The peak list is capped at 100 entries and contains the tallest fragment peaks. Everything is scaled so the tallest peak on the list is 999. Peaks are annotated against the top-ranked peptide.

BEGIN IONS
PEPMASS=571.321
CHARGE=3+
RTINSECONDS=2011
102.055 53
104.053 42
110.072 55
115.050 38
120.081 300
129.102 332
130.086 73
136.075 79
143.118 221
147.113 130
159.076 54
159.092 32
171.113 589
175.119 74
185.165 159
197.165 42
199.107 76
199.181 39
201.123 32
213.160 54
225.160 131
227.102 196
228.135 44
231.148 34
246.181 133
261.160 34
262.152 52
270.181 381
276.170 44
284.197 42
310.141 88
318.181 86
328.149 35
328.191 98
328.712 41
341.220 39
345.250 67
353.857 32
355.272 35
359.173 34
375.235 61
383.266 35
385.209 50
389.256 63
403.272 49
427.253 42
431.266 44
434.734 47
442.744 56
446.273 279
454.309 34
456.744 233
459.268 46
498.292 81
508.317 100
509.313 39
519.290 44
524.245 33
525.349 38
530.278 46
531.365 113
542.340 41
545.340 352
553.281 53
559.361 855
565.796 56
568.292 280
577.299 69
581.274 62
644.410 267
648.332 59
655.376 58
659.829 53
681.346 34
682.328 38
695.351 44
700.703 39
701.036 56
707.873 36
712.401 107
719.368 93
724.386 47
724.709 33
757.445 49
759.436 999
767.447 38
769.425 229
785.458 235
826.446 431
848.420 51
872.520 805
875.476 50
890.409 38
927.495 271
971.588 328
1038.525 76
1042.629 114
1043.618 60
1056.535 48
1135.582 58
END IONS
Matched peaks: 102.055 = imm. E | 120.081 = imm. F | 129.102 = y1-H2O+ | 130.086 = y1-NH3+ | 136.075 = imm. Y | 147.113 = y1+ | 246.181 = y2+ | 276.170 = b2+ | 284.197 = int. LGL | 310.141 = int. PET-H2O | 318.181 = int. FLG | 328.149 = int. PET | 328.191 = y5++ | 328.712 = b6++ | 345.250 = y3+ | 389.256 = b3+ | 431.266 = int. FLGL | 446.273 = b4+ | 508.317 = y4+ | 531.365 = a5+ | 542.340 = b5-NH3+ | 559.361 = b5+ | 568.292 = y11-H2O++ | 577.299 = y11++ | 655.376 = y5+ | 712.401 = y6+ | 767.447 = b7-H2O+ | 769.425 = y7+ | 785.458 = b7+ | 826.446 = y8+ | 927.495 = y9+ | 1038.525 = y10-H2O+ | 1056.535 = y10+ | 1135.582 = y11-H2O+
Best candidate: KFLGLPETGGGFYVVK, probability 0.99
Mods: none; Elemental formula: C83H126N18O21; Theoretical neutral mass: 1710.9345 Da; Matched intensity: 41%; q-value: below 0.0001; Protein's organism: Akkermansia muciniphila
Another precursor seems to contribute: VAVIDVVALSR (2+, m/z 571.35): 171.113 = b2+ | 175.119 = y1+ | 262.152 = y2+ | 270.181 = b3+ | 375.235 = y3+ | 383.266 = b4+ | 498.292 = b5+ | 545.340 = y5+ | 644.410 = y6+ | 759.436 = y7+ | 872.520 = y8+ | 971.588 = y9+ | 1042.629 = y10+

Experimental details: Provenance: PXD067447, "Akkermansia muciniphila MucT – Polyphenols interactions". The material is from Akkermansia muciniphila ATCC BAA-835. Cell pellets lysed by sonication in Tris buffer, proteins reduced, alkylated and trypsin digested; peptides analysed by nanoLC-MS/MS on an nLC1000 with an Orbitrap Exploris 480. Sample details: strain: MucT (ATCC BAA-835); material: cells; medium: basal medium; treatment: vehicle control; time: 12 h. Protein cleavage by trypsin. MS2 spectra: HCD, acquired on Orbitrap Exploris 480.